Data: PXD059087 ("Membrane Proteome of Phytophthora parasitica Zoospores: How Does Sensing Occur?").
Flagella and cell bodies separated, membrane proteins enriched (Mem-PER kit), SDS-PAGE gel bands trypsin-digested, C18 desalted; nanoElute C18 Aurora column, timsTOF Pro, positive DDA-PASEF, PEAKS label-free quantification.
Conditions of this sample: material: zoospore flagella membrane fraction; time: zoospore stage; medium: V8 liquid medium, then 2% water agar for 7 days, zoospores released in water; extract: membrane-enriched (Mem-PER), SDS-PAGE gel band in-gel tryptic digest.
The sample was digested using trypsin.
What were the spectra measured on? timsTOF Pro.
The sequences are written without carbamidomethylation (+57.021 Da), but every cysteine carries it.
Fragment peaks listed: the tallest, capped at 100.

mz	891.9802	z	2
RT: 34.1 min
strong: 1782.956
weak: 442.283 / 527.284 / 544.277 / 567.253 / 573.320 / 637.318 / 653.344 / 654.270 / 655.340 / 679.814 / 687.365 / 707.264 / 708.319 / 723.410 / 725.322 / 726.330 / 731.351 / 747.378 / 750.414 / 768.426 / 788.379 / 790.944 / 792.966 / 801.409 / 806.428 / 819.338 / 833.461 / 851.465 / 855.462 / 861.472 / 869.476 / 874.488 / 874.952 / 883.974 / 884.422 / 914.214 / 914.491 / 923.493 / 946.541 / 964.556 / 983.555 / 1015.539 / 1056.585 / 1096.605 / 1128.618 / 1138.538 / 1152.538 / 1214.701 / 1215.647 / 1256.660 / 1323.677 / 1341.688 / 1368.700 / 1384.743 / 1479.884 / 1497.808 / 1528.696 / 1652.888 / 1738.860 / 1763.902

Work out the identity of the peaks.
1782.956 is parent | 801.409 is y7 | 1015.539 is y9 | 1128.618 is y10 | 768.426 is b7 | 655.340 is b6 | 750.414 is b7-H2O | 914.491 is y8 | 442.283 is y4 | 1384.743 is y12 | 573.320 is y5 | 527.284 is b5 | 869.476 is b8 | 1323.677 is b12-H2O | 964.556 is b9-H2O | 1341.688 is b12 | 851.465 is b8-H2O | 1096.605 is b10 | 687.365 is y6

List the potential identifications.
EGVLQQITINNMPIGR, firm

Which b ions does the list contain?
b5, b6, b7, b8, b10 and b12.